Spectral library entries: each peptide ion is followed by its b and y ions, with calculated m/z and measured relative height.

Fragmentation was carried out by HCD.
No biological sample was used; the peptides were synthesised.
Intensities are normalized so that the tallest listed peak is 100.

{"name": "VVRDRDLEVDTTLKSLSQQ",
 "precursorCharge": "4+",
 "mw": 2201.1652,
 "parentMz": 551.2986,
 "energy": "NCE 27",
 "msms": [
  {"mz": 147.0764, "intensity": 75, "label": "y1"},
  {"mz": 371.2037, "intensity": 12, "label": "b6++"},
  {"mz": 470.2722, "intensity": 5, "label": "b4"},
  {"mz": 492.2671, "intensity": 6, "label": "b8++"},
  {"mz": 541.8013, "intensity": 19, "label": "b9++"},
  {"mz": 576.6477, "intensity": 25, "label": "b15+++"},
  {"mz": 599.3148, "intensity": 62, "label": "b10++"},
  {"mz": 614.3424, "intensity": 34, "label": "b16+++"},
  {"mz": 643.3531, "intensity": 75, "label": "b17+++"},
  {"mz": 649.8386, "intensity": 33, "label": "b11++"},
  {"mz": 668.6834, "intensity": 12, "label": "y17+++"},
  {"mz": 686.0393, "intensity": 69, "label": "b18+++"},
  {"mz": 690.3781, "intensity": 5, "label": "y6"},
  {"mz": 700.3624, "intensity": 52, "label": "b12++"},
  {"mz": 756.9045, "intensity": 100, "label": "b13++"},
  {"mz": 820.9520, "intensity": 19, "label": "b14++"},
  {"mz": 864.4680, "intensity": 11, "label": "b15++"},
  {"mz": 921.0100, "intensity": 6, "label": "b16++"}
]}

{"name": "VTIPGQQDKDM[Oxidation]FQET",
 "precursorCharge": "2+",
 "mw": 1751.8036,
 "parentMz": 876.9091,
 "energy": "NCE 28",
 "msms": [
  {"mz": 120.0655, "intensity": 2, "label": "y1"},
  {"mz": 201.1234, "intensity": 14, "label": "b2"},
  {"mz": 249.1081, "intensity": 3, "label": "y2"},
  {"mz": 314.2074, "intensity": 1, "label": "b3"},
  {"mz": 377.1667, "intensity": 4, "label": "y3"},
  {"mz": 524.2351, "intensity": 2, "label": "y4"},
  {"mz": 643.2719, "intensity": 2, "label": "y10++"},
  {"mz": 671.2705, "intensity": 1, "label": "y5"},
  {"mz": 720.3090, "intensity": 100, "label": "y12++"},
  {"mz": 752.8586, "intensity": 2, "label": "b13++"},
  {"mz": 776.8510, "intensity": 12, "label": "y13++"},
  {"mz": 817.3799, "intensity": 3, "label": "b14++"},
  {"mz": 914.3924, "intensity": 3, "label": "y7"},
  {"mz": 1029.4193, "intensity": 4, "label": "y8"},
  {"mz": 1157.4779, "intensity": 3, "label": "y9"},
  {"mz": 1229.5830, "intensity": 2, "label": "b11"},
  {"mz": 1342.5580, "intensity": 3, "label": "y11"},
  {"mz": 1376.6515, "intensity": 5, "label": "b12"},
  {"mz": 1439.6107, "intensity": 25, "label": "y12"}
]}

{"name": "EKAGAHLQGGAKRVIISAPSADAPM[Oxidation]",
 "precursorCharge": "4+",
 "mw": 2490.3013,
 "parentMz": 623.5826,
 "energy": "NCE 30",
 "msms": [
  {"mz": 166.0532, "intensity": 9, "label": "y1"},
  {"mz": 263.1060, "intensity": 100, "label": "y2"},
  {"mz": 329.1819, "intensity": 1, "label": "b3"},
  {"mz": 334.1431, "intensity": 4, "label": "y3"},
  {"mz": 596.6795, "intensity": 2, "label": "b18+++"},
  {"mz": 629.0304, "intensity": 1, "label": "b19+++"},
  {"mz": 658.0411, "intensity": 3, "label": "b20+++"},
  {"mz": 720.0624, "intensity": 13, "label": "b22+++"},
  {"mz": 743.7415, "intensity": 2, "label": "b23+++"},
  {"mz": 758.9390, "intensity": 1, "label": "b15++"},
  {"mz": 815.4810, "intensity": 2, "label": "b16++"},
  {"mz": 858.9970, "intensity": 1, "label": "b17++"},
  {"mz": 894.5156, "intensity": 11, "label": "b18++"},
  {"mz": 986.5580, "intensity": 3, "label": "b20++"},
  {"mz": 1079.5900, "intensity": 5, "label": "b22++"}
]}

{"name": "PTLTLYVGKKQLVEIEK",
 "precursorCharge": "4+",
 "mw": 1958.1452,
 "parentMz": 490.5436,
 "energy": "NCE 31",
 "msms": [
  {"mz": 147.1128, "intensity": 34, "label": "y1"},
  {"mz": 199.1077, "intensity": 20, "label": "b2"},
  {"mz": 276.1554, "intensity": 18, "label": "y2"},
  {"mz": 309.1789, "intensity": 1, "label": "y5++"},
  {"mz": 312.1918, "intensity": 15, "label": "b3"},
  {"mz": 389.2395, "intensity": 16, "label": "y3"},
  {"mz": 391.2397, "intensity": 5, "label": "y10+++"},
  {"mz": 413.2395, "intensity": 40, "label": "b4"},
  {"mz": 424.2625, "intensity": 16, "label": "y11+++"},
  {"mz": 448.2746, "intensity": 3, "label": "b12+++"},
  {"mz": 478.6169, "intensity": 13, "label": "y12+++"},
  {"mz": 481.2974, "intensity": 3, "label": "b13+++"},
  {"mz": 487.2895, "intensity": 1, "label": "b9++"},
  {"mz": 493.7977, "intensity": 11, "label": "y8++"},
  {"mz": 516.3116, "intensity": 4, "label": "y13+++"},
  {"mz": 518.2820, "intensity": 34, "label": "y4"},
  {"mz": 524.3116, "intensity": 4, "label": "b14+++"},
  {"mz": 526.3235, "intensity": 38, "label": "b5"},
  {"mz": 549.9942, "intensity": 5, "label": "y14+++"},
  {"mz": 551.3370, "intensity": 3, "label": "b10++"},
  {"mz": 557.8452, "intensity": 9, "label": "y9++"},
  {"mz": 586.3559, "intensity": 100, "label": "y10++"},
  {"mz": 587.6888, "intensity": 4, "label": "y15+++"},
  {"mz": 615.3663, "intensity": 9, "label": "b11++"},
  {"mz": 617.3505, "intensity": 18, "label": "y5"},
  {"mz": 621.3714, "intensity": 5, "label": "y16+++"},
  {"mz": 635.8901, "intensity": 98, "label": "y11++"},
  {"mz": 689.3868, "intensity": 20, "label": "b6"},
  {"mz": 717.4218, "intensity": 46, "label": "y12++"},
  {"mz": 730.4345, "intensity": 10, "label": "y6"},
  {"mz": 773.9638, "intensity": 11, "label": "y13++"},
  {"mz": 785.9638, "intensity": 2, "label": "b14++"},
  {"mz": 824.4876, "intensity": 17, "label": "y14++"},
  {"mz": 842.5058, "intensity": 2, "label": "b15++"},
  {"mz": 858.4931, "intensity": 10, "label": "y7"},
  {"mz": 986.5881, "intensity": 11, "label": "y8"},
  {"mz": 1171.7045, "intensity": 2, "label": "y10"}
]}

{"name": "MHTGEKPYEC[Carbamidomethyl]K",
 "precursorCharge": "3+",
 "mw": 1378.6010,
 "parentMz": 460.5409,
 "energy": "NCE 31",
 "msms": [
  {"mz": 147.1128, "intensity": 13, "label": "y1"},
  {"mz": 269.1067, "intensity": 100, "label": "b2"},
  {"mz": 278.6129, "intensity": 4, "label": "b5++"},
  {"mz": 307.1435, "intensity": 50, "label": "y2"},
  {"mz": 342.6603, "intensity": 3, "label": "b6++"},
  {"mz": 348.6547, "intensity": 61, "label": "y5++"},
  {"mz": 370.1544, "intensity": 11, "label": "b3"},
  {"mz": 391.1867, "intensity": 9, "label": "b7++"},
  {"mz": 412.7022, "intensity": 9, "label": "y6++"},
  {"mz": 427.1758, "intensity": 3, "label": "b4"},
  {"mz": 436.1860, "intensity": 21, "label": "y3"},
  {"mz": 472.7184, "intensity": 15, "label": "b8++"},
  {"mz": 477.2235, "intensity": 3, "label": "y7++"},
  {"mz": 505.7342, "intensity": 13, "label": "y8++"},
  {"mz": 537.2397, "intensity": 11, "label": "b9++"},
  {"mz": 556.2184, "intensity": 1, "label": "b5"},
  {"mz": 556.2581, "intensity": 63, "label": "y9++"},
  {"mz": 599.2494, "intensity": 29, "label": "y4"},
  {"mz": 617.2550, "intensity": 3, "label": "b10++"},
  {"mz": 624.7875, "intensity": 19, "label": "y10++"},
  {"mz": 684.3134, "intensity": 4, "label": "b6"},
  {"mz": 696.3021, "intensity": 78, "label": "y5"},
  {"mz": 824.3971, "intensity": 8, "label": "y6"},
  {"mz": 944.4294, "intensity": 3, "label": "b8"},
  {"mz": 953.4397, "intensity": 1, "label": "y7"},
  {"mz": 1010.4612, "intensity": 5, "label": "y8"},
  {"mz": 1111.5088, "intensity": 3, "label": "y9"}
]}

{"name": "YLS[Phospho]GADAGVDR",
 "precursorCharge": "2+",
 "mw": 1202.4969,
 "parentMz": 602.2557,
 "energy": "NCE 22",
 "msms": [
  {"mz": 175.1190, "intensity": 12, "label": "y1"},
  {"mz": 277.1547, "intensity": 58, "label": "b2"},
  {"mz": 290.1459, "intensity": 10, "label": "y2"},
  {"mz": 389.2143, "intensity": 4, "label": "y3"},
  {"mz": 444.1530, "intensity": 19, "label": "b3"},
  {"mz": 446.2358, "intensity": 25, "label": "y4"},
  {"mz": 464.1820, "intensity": 4, "label": "y9++"},
  {"mz": 517.2729, "intensity": 25, "label": "y5"},
  {"mz": 520.7241, "intensity": 15, "label": "y10++"},
  {"mz": 572.2116, "intensity": 6, "label": "b5"},
  {"mz": 632.2998, "intensity": 43, "label": "y6"},
  {"mz": 687.2385, "intensity": 12, "label": "b6"},
  {"mz": 703.3369, "intensity": 9, "label": "y7"},
  {"mz": 760.3584, "intensity": 37, "label": "y8"},
  {"mz": 927.3568, "intensity": 100, "label": "y9"},
  {"mz": 1029.3925, "intensity": 4, "label": "b10"},
  {"mz": 1040.4408, "intensity": 5, "label": "y10"}
]}

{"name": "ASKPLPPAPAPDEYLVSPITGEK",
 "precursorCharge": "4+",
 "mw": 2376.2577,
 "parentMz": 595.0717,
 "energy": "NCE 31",
 "msms": [
  {"mz": 147.1128, "intensity": 15, "label": "y1"},
  {"mz": 159.0764, "intensity": 6, "label": "b2"},
  {"mz": 249.1577, "intensity": 16, "label": "b5++"},
  {"mz": 276.1554, "intensity": 3, "label": "y2"},
  {"mz": 287.1714, "intensity": 5, "label": "b3"},
  {"mz": 297.6841, "intensity": 78, "label": "b6++"},
  {"mz": 322.6843, "intensity": 36, "label": "y6++"},
  {"mz": 346.2105, "intensity": 48, "label": "b7++"},
  {"mz": 366.2003, "intensity": 20, "label": "y7++"},
  {"mz": 381.7291, "intensity": 16, "label": "b8++"},
  {"mz": 384.2242, "intensity": 4, "label": "b4"},
  {"mz": 415.7346, "intensity": 2, "label": "y8++"},
  {"mz": 430.2554, "intensity": 4, "label": "b9++"},
  {"mz": 434.2245, "intensity": 17, "label": "y4"},
  {"mz": 465.7740, "intensity": 5, "label": "b10++"},
  {"mz": 497.3082, "intensity": 53, "label": "b5"},
  {"mz": 547.3086, "intensity": 9, "label": "y5"},
  {"mz": 571.8138, "intensity": 3, "label": "b12++"},
  {"mz": 594.3610, "intensity": 30, "label": "b6"},
  {"mz": 636.3351, "intensity": 24, "label": "b13++"},
  {"mz": 644.3614, "intensity": 97, "label": "y6"},
  {"mz": 691.4138, "intensity": 4, "label": "b7"},
  {"mz": 717.8668, "intensity": 25, "label": "b14++"},
  {"mz": 724.3694, "intensity": 25, "label": "y13++"},
  {"mz": 731.3934, "intensity": 100, "label": "y7"},
  {"mz": 759.8879, "intensity": 5, "label": "y14++"},
  {"mz": 762.4509, "intensity": 57, "label": "b8"},
  {"mz": 774.4089, "intensity": 8, "label": "b15++"},
  {"mz": 808.4143, "intensity": 20, "label": "y15++"},
  {"mz": 830.4618, "intensity": 56, "label": "y8"},
  {"mz": 843.9329, "intensity": 4, "label": "y16++"},
  {"mz": 892.4593, "intensity": 4, "label": "y17++"},
  {"mz": 943.5459, "intensity": 16, "label": "y9"},
  {"mz": 1106.6093, "intensity": 6, "label": "y10"},
  {"mz": 1235.6519, "intensity": 3, "label": "y11"},
  {"mz": 1271.6631, "intensity": 8, "label": "b13"},
  {"mz": 1350.6787, "intensity": 4, "label": "y12"},
  {"mz": 1434.7263, "intensity": 4, "label": "b14"},
  {"mz": 1447.7314, "intensity": 7, "label": "y13"}
]}

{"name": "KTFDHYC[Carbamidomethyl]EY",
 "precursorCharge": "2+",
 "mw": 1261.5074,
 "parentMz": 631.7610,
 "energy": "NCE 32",
 "msms": [
  {"mz": 182.0812, "intensity": 80, "label": "y1"},
  {"mz": 230.1499, "intensity": 12, "label": "b2"},
  {"mz": 311.1237, "intensity": 10, "label": "y2"},
  {"mz": 315.1557, "intensity": 14, "label": "b5++"},
  {"mz": 377.2183, "intensity": 8, "label": "b3"},
  {"mz": 396.6874, "intensity": 20, "label": "b6++"},
  {"mz": 471.1544, "intensity": 38, "label": "y3"},
  {"mz": 476.7027, "intensity": 56, "label": "b7++"},
  {"mz": 492.2453, "intensity": 26, "label": "b4"},
  {"mz": 541.2240, "intensity": 56, "label": "b8++"},
  {"mz": 629.3042, "intensity": 100, "label": "b5"},
  {"mz": 634.2177, "intensity": 10, "label": "y4"},
  {"mz": 771.2767, "intensity": 34, "label": "y5"},
  {"mz": 792.3675, "intensity": 70, "label": "b6"},
  {"mz": 886.3036, "intensity": 16, "label": "y6"},
  {"mz": 952.3982, "intensity": 40, "label": "b7"},
  {"mz": 1033.3719, "intensity": 26, "label": "y7"},
  {"mz": 1081.4408, "intensity": 22, "label": "b8"},
  {"mz": 1134.4197, "intensity": 42, "label": "y8"}
]}

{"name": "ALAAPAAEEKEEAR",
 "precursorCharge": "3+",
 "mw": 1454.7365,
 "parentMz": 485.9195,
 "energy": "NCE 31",
 "msms": [
  {"mz": 175.1190, "intensity": 2, "label": "y1"},
  {"mz": 185.1284, "intensity": 19, "label": "b2"},
  {"mz": 246.1561, "intensity": 6, "label": "y2"},
  {"mz": 256.1656, "intensity": 10, "label": "b3"},
  {"mz": 375.1987, "intensity": 2, "label": "y3"},
  {"mz": 381.1931, "intensity": 1, "label": "y6++"},
  {"mz": 481.2329, "intensity": 8, "label": "y8++"},
  {"mz": 504.2412, "intensity": 4, "label": "y4"},
  {"mz": 516.7515, "intensity": 8, "label": "y9++"},
  {"mz": 565.2778, "intensity": 100, "label": "y10++"},
  {"mz": 600.7964, "intensity": 17, "label": "y11++"},
  {"mz": 632.3362, "intensity": 5, "label": "y5"},
  {"mz": 636.3149, "intensity": 24, "label": "y12++"},
  {"mz": 761.3788, "intensity": 5, "label": "y6"},
  {"mz": 890.4214, "intensity": 7, "label": "y7"},
  {"mz": 961.4585, "intensity": 8, "label": "y8"},
  {"mz": 1032.4956, "intensity": 6, "label": "y9"},
  {"mz": 1129.5483, "intensity": 4, "label": "y10"}
]}

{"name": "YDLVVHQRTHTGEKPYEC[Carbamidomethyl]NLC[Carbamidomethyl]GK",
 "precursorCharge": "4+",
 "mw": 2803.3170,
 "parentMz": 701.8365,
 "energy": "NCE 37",
 "msms": [
  {"mz": 147.1128, "intensity": 20, "label": "y1"},
  {"mz": 204.1343, "intensity": 45, "label": "y2"},
  {"mz": 279.0975, "intensity": 100, "label": "b2"},
  {"mz": 364.1649, "intensity": 71, "label": "y3"},
  {"mz": 392.1816, "intensity": 57, "label": "b3"},
  {"mz": 477.2490, "intensity": 24, "label": "y4"},
  {"mz": 570.7443, "intensity": 40, "label": "y9++"},
  {"mz": 591.2919, "intensity": 15, "label": "y5"},
  {"mz": 634.7917, "intensity": 19, "label": "y10++"},
  {"mz": 693.3229, "intensity": 16, "label": "y17+++"},
  {"mz": 739.0092, "intensity": 46, "label": "y18+++"},
  {"mz": 751.3226, "intensity": 34, "label": "y6"},
  {"mz": 768.8813, "intensity": 17, "label": "b13++"},
  {"mz": 772.0320, "intensity": 41, "label": "y19+++"},
  {"mz": 778.3476, "intensity": 16, "label": "y13++"},
  {"mz": 842.7495, "intensity": 24, "label": "y21+++"},
  {"mz": 880.3652, "intensity": 28, "label": "y7"},
  {"mz": 1039.4807, "intensity": 17, "label": "y17++"},
  {"mz": 1043.4285, "intensity": 12, "label": "y8"},
  {"mz": 1140.4812, "intensity": 100, "label": "y9"}
]}

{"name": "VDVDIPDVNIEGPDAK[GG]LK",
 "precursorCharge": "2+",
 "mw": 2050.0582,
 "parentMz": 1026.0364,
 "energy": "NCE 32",
 "msms": [
  {"mz": 147.1128, "intensity": 3, "label": "y1"},
  {"mz": 215.1026, "intensity": 45, "label": "b2"},
  {"mz": 260.1969, "intensity": 5, "label": "y2"},
  {"mz": 314.1711, "intensity": 11, "label": "b3"},
  {"mz": 429.1980, "intensity": 82, "label": "b4"},
  {"mz": 502.3347, "intensity": 10, "label": "y3"},
  {"mz": 542.2820, "intensity": 10, "label": "b5"},
  {"mz": 573.3719, "intensity": 20, "label": "y4"},
  {"mz": 639.3348, "intensity": 6, "label": "b6"},
  {"mz": 754.3618, "intensity": 1, "label": "b7"},
  {"mz": 755.3990, "intensity": 20, "label": "y13++"},
  {"mz": 785.4516, "intensity": 20, "label": "y6"},
  {"mz": 811.9410, "intensity": 3, "label": "y14++"},
  {"mz": 842.4730, "intensity": 59, "label": "y7"},
  {"mz": 853.4302, "intensity": 1, "label": "b8"},
  {"mz": 971.5156, "intensity": 37, "label": "y8"},
  {"mz": 1084.5997, "intensity": 15, "label": "y9"},
  {"mz": 1198.6426, "intensity": 29, "label": "y10"},
  {"mz": 1209.5997, "intensity": 1, "label": "b11"},
  {"mz": 1297.7111, "intensity": 14, "label": "y11"},
  {"mz": 1363.6740, "intensity": 7, "label": "b13"},
  {"mz": 1412.7380, "intensity": 6, "label": "y12"},
  {"mz": 1509.7908, "intensity": 100, "label": "y13"},
  {"mz": 1622.8748, "intensity": 1, "label": "y14"},
  {"mz": 1737.9017, "intensity": 2, "label": "y15"}
]}

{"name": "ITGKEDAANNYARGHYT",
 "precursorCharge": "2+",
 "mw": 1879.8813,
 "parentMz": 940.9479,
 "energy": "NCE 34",
 "msms": [
  {"mz": 215.1390, "intensity": 19, "label": "b2"},
  {"mz": 283.1288, "intensity": 12, "label": "y2"},
  {"mz": 400.2554, "intensity": 13, "label": "b4"},
  {"mz": 420.1878, "intensity": 14, "label": "y3"},
  {"mz": 477.2092, "intensity": 21, "label": "y4"},
  {"mz": 529.2980, "intensity": 36, "label": "b5"},
  {"mz": 619.2891, "intensity": 7, "label": "y11++"},
  {"mz": 633.3104, "intensity": 25, "label": "y5"},
  {"mz": 644.3250, "intensity": 26, "label": "b6"},
  {"mz": 704.3475, "intensity": 27, "label": "y6"},
  {"mz": 715.3621, "intensity": 10, "label": "b7"},
  {"mz": 741.3239, "intensity": 8, "label": "y13++"},
  {"mz": 786.3992, "intensity": 21, "label": "b8"},
  {"mz": 799.8871, "intensity": 22, "label": "b15++"},
  {"mz": 805.3713, "intensity": 17, "label": "y14++"},
  {"mz": 833.8820, "intensity": 41, "label": "y15++"},
  {"mz": 867.4108, "intensity": 50, "label": "y7"},
  {"mz": 881.4188, "intensity": 21, "label": "b16++"},
  {"mz": 884.4059, "intensity": 44, "label": "y16++"},
  {"mz": 981.4537, "intensity": 41, "label": "y8"},
  {"mz": 1095.4966, "intensity": 74, "label": "y9"},
  {"mz": 1166.5337, "intensity": 85, "label": "y10"},
  {"mz": 1177.5483, "intensity": 5, "label": "b11"},
  {"mz": 1237.5708, "intensity": 100, "label": "y11"},
  {"mz": 1352.5978, "intensity": 89, "label": "y12"},
  {"mz": 1404.6866, "intensity": 7, "label": "b13"},
  {"mz": 1481.6404, "intensity": 80, "label": "y13"},
  {"mz": 1666.7568, "intensity": 14, "label": "y15"}
]}

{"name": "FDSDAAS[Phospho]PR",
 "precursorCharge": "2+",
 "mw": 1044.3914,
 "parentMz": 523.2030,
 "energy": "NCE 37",
 "msms": [
  {"mz": 175.1190, "intensity": 19, "label": "y1"},
  {"mz": 263.1026, "intensity": 53, "label": "b2"},
  {"mz": 272.1717, "intensity": 100, "label": "y2"},
  {"mz": 350.1347, "intensity": 4, "label": "b3"},
  {"mz": 439.1701, "intensity": 7, "label": "y3"},
  {"mz": 465.1616, "intensity": 2, "label": "b4"},
  {"mz": 510.2072, "intensity": 6, "label": "y4"},
  {"mz": 581.2443, "intensity": 18, "label": "y5"},
  {"mz": 696.2712, "intensity": 6, "label": "y6"},
  {"mz": 783.3033, "intensity": 21, "label": "y7"},
  {"mz": 898.3302, "intensity": 9, "label": "y8"}
]}

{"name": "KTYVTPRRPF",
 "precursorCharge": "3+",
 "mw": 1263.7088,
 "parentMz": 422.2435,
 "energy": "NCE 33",
 "msms": [
  {"mz": 263.1390, "intensity": 5, "label": "y2"},
  {"mz": 336.7007, "intensity": 3, "label": "y5++"},
  {"mz": 387.2245, "intensity": 4, "label": "y6++"},
  {"mz": 419.2401, "intensity": 2, "label": "y3"},
  {"mz": 423.7452, "intensity": 2, "label": "b7++"},
  {"mz": 436.7587, "intensity": 6, "label": "y7++"},
  {"mz": 518.2903, "intensity": 34, "label": "y8++"},
  {"mz": 568.8142, "intensity": 100, "label": "y9++"},
  {"mz": 672.3940, "intensity": 2, "label": "y5"},
  {"mz": 773.4417, "intensity": 2, "label": "y6"},
  {"mz": 872.5101, "intensity": 1, "label": "y7"}
]}